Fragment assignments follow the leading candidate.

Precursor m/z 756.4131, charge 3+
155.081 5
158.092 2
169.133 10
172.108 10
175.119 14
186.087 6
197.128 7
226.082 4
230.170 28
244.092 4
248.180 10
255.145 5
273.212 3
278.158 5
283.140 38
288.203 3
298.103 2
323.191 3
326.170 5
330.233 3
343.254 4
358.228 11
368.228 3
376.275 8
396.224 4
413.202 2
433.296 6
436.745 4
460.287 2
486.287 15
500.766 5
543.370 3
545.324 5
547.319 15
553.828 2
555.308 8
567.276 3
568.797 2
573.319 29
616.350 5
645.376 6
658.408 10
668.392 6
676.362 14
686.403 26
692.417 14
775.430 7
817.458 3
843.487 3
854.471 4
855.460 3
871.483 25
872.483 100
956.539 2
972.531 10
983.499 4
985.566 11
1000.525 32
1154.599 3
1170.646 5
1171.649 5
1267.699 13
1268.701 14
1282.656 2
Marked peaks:
| m/z | ion |
|---|---|
| 175.12 | y1+ +R |
| 288.20 | y2+ +L |
| 460.29 | y4+ +AT |
| 547.32 | y5+ +S |
| 676.36 | y6+ +E |
| 775.43 | y7+ +V |
| 872.48 | y8+ +P |
| 436.75 | y8++ |
| 985.57 | y9+ +L |
| 1170.65 | y11+ +GQ |
| 1267.70 | y12+ +P |
| 358.23 | b1+ +[+229.1629]-Q |
| 486.29 | b2+ +Q |
| 573.32 | b3+ +S |
| 686.40 | b4+ +I |
| 871.48 | b6+ +AN |
| 1000.53 | b7+ +E |
| 1154.60 | b9+ +PG |
| 1282.66 | b10+ +Q |
| 158.09 | y1-NH3+ |
| 855.46 | y8-NH3+ |
| 555.31 | b3-H2O+ |
| 668.39 | b4-H2O+ |
| 983.50 | b7-NH3+ |
| 330.23 | a1+ |
| 545.32 | a3+ |
| 658.41 | a4+ |
| 843.49 | a6+ |
| 972.53 | a7+ |
| 155.08 | int. PG |
| 169.13 | int. PV-CO |
| 186.09 | int. AN |
| 197.13 | int. PV |
| 226.08 | int. NE-H2O |
| 244.09 | int. NE |
| 283.14 | int. PGQ |
| 326.17 | int. PVE |
| 396.22 | int. PGQL |
| 413.20 | int. PVES |
| 230.17 | tag ion |
| 1171.65 | y11+ 13C |
| 1268.70 | y12+ 13C |
Possible peptides:
1. [+229.1629]-QQSIANEPGQLPVESATLR (99%)
Modified residues: a TMT 6/10/11-plex tag on the N-terminus
Monoisotopic mass: 2266.2120 Da
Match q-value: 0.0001
Order not fixed by the main ion series: A5-N6, A16-T17

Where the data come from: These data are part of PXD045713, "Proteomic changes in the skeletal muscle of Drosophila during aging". The sample is from Drosophila melanogaster. The sample: run type: fraction series; strain: w1118; material: thorax (skeletal muscle), male; mixed conditions: age 1 week and 8 weeks; fraction: 6. Protease: trypsin. Acquired on Orbitrap Fusion with HCD.